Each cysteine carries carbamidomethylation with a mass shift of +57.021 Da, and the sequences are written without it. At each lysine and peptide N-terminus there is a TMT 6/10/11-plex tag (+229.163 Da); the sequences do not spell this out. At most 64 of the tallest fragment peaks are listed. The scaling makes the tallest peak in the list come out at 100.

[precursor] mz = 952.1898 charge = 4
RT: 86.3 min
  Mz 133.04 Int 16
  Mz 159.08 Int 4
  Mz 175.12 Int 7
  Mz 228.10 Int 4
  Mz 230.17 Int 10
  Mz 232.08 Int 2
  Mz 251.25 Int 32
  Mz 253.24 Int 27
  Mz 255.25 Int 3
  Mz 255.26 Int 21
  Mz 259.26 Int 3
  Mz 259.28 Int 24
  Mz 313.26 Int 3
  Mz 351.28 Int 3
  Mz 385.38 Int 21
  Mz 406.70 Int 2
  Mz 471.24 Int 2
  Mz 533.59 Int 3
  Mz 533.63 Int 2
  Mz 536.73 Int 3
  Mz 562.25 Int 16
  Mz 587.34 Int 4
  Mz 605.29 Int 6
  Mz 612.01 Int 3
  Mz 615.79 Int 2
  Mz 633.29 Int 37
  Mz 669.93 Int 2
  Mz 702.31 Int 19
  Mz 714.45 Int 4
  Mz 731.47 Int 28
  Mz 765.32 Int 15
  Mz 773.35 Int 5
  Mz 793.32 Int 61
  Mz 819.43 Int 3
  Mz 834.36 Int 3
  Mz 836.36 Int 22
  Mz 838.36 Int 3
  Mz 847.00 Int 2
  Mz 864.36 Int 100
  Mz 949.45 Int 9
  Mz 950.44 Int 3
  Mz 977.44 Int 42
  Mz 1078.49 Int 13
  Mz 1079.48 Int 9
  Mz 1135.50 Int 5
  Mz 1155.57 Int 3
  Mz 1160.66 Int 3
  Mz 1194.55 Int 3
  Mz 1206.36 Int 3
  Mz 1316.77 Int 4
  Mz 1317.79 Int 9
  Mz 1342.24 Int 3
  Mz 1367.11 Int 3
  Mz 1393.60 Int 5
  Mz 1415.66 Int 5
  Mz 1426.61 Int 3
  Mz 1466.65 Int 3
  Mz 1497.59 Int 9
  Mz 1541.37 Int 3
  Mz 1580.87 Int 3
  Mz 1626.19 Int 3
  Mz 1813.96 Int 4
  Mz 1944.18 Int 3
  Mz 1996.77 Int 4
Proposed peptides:
1) DGCACALTGSCDGGAGSLCNCDKNDAQKR [fairly confident]
Mods: only the fixed ones
Formula: C140[13C]12H252N45[15N]3O55S5
Calculated monoisotopic mass: 3804.7315 Da
Matched intensity: 60%
Backbone bonds with an ion: 10 of 28
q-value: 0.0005
Protein: Fibrillin 1 (MGAL_10B019865, A0A8B6FAX5)
Residues: 227-255
Organism: Mytilus galloprovincialis
Measured neutral mass: 3804.730 Da
Residues whose order the peaks leave open: D1-C3, S10-D12, G13-D25, A26-K28
Peak assignments: 175.12 = y1, 731.47 = y4, 562.25 = b3, 633.29 = b4, 793.32 = b5, 864.36 = b6, 977.44 = b7, 1078.49 = b8, 1135.50 = b9, 1497.59 = b12, 714.45 = y4-NH3, 605.29 = a4, 765.32 = a5, 836.36 = a6, 949.45 = a7, 159.08 = int(TG), 232.08 = int(CA), 587.34 = int(DKN), 133.04 = C(cam) immonium, 230.17 = intact tag

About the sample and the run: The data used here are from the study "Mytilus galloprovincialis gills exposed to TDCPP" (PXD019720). Source organism: Mytilus galloprovincialis. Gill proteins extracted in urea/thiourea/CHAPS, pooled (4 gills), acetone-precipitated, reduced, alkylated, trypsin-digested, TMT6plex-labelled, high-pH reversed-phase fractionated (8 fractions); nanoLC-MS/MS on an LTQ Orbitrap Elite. Recorded for this sample: run type: fraction series; material: gills; mixed conditions: control, solvent control (acetone) and TDCPP 10 µg/L at 7 and 28 days; extract: high pH reversed-phase peptide fraction; fraction: fraction 4. Digestion: trypsin. The instrument in this experiment was LTQ Orbitrap Elite.